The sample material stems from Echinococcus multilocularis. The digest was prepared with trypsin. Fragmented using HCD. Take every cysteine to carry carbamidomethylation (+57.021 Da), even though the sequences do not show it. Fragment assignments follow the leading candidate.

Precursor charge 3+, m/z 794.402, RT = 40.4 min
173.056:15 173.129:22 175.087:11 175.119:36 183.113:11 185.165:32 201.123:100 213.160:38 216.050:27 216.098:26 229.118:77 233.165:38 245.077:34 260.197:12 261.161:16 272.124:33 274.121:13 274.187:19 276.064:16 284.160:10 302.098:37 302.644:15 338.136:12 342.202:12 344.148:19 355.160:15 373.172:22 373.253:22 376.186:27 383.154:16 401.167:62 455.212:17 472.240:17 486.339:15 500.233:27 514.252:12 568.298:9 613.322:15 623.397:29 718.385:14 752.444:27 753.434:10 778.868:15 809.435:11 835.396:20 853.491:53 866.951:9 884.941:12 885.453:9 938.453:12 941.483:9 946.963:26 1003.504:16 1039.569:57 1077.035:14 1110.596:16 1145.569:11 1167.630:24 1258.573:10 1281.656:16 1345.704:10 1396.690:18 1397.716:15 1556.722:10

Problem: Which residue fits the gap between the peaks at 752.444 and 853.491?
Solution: Spacing 101.047 -> threonine (T), residue mass 101.048.

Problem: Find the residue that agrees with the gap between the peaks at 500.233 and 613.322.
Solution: The two peaks differ by 113.089; this matches leucine or isoleucine (L/I), residue mass 113.084.

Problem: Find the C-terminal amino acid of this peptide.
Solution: Arginine, symbol R.

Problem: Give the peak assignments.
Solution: 175.12 -> y1 +R, 274.19 -> y2 +V, 373.25 -> y3 +V, 486.34 -> y4 +L, 623.40 -> y5 +H, 752.44 -> y6 +E, 853.49 -> y7 +T, 1039.57 -> y8 +W, 1110.60 -> y9 +A, 1167.63 -> y10 +G, 1281.66 -> y11 +N, 1396.69 -> y12 +D, 1556.72 -> y13 +C, 778.87 -> y13++, 835.40 -> y14++ +L, 884.94 -> y15++ +V, 941.48 -> y16++ +I, 272.12 -> b3 +VGD, 401.17 -> b4 +E, 500.23 -> b5 +V, 613.32 -> b6 +I, 383.15 -> b4-H2O, 373.17 -> a4, 472.24 -> a5, 302.10 -> int. GDE, 342.20 -> int. EVI, 344.15 -> int. DEV

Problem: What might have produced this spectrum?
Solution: VGDEVIVLCDNGAWTEHLVVR - high

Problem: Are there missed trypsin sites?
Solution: Zero missed sites.